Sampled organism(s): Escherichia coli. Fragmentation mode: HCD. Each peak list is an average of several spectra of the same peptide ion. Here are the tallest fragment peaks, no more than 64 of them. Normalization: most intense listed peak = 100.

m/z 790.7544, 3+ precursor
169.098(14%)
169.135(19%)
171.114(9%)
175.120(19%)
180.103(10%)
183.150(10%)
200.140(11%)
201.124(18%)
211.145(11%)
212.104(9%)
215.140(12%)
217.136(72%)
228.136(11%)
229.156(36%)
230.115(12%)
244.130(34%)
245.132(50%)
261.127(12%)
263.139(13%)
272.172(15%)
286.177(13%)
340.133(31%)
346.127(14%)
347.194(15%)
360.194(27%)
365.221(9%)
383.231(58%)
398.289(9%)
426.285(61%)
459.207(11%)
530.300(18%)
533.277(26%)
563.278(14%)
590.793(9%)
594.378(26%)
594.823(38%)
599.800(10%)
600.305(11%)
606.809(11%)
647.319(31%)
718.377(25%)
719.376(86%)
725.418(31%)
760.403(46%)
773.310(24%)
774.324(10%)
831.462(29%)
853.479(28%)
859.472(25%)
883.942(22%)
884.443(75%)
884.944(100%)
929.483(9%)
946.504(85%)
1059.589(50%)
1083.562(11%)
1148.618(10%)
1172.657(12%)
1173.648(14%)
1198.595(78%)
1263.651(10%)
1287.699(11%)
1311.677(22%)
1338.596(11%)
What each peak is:
  347.19 y3
  533.28 y4
  647.32 y5
  760.40 y6
  859.47 y7
  946.50 y8
  1059.59 y9
  530.30 y9²⁺
  1287.70 y11
  426.29 b4
  594.38 b6
  725.42 b7
  853.48 b8
  1083.56 b10
  1198.60 b11
  599.80 b11²⁺
  1311.68 b12
  929.48 y8-NH3
  1148.62 y20-NH3²⁺
  590.79 b11-H2O²⁺
  398.29 a4
  346.13 int TED
  459.21 int TEDI
  600.31 b11²⁺ iso1
Proposed sequence: GRLVPAMQTEDIISVINWAEK
P(correct): 0.99
Not ruled out: nothing close
PTMs: none
Explained intensity: 39%
Residues the ladder does not order: G1-V4, P5-A6, T9-E10, A19-K21